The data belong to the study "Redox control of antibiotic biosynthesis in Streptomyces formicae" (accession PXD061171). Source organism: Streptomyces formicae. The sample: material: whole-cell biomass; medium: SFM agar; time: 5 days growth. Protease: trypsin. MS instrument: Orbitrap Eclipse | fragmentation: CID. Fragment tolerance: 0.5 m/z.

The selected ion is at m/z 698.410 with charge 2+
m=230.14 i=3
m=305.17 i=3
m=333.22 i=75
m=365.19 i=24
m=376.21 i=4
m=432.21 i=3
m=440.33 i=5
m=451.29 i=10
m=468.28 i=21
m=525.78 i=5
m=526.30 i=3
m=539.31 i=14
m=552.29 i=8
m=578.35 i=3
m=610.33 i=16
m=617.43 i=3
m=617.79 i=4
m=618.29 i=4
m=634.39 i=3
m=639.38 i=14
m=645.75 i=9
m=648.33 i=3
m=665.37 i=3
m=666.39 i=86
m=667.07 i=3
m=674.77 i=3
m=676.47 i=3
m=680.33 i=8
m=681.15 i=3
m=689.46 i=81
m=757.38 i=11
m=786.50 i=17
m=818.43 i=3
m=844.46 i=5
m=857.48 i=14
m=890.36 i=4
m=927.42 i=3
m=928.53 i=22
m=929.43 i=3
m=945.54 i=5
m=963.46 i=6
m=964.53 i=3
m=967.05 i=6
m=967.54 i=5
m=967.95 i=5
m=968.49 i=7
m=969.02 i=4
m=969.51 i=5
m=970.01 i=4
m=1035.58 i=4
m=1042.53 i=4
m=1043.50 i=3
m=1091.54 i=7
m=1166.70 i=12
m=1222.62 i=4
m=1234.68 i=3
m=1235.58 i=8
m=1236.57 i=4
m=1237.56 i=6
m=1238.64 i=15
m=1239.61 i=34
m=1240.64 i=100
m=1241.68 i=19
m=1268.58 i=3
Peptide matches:
1. [+304.2071]-YAAFSTK[+304.2071] - 0.99
Modifications: a TMTpro tag on the N-terminus and a TMTpro tag on K7
Monoisotopic mass: 1394.8055 Da
Cleavages seen: 6 of 6
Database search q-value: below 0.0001
Peak assignments:
451.29	y1 +K[+304.2071]
552.29	y2 +T
639.38	y3 +S
786.50	y4 +F
857.48	y5 +A
928.53	y6 +A
468.28	b1 +[+304.2071]-Y
539.31	b2 +A
610.33	b3 +A
757.38	b4 +F
844.46	b5 +S
945.54	b6 +T
927.42	b6-H2O
440.33	a1
689.46	precursor-H2O++
929.43	y6 13C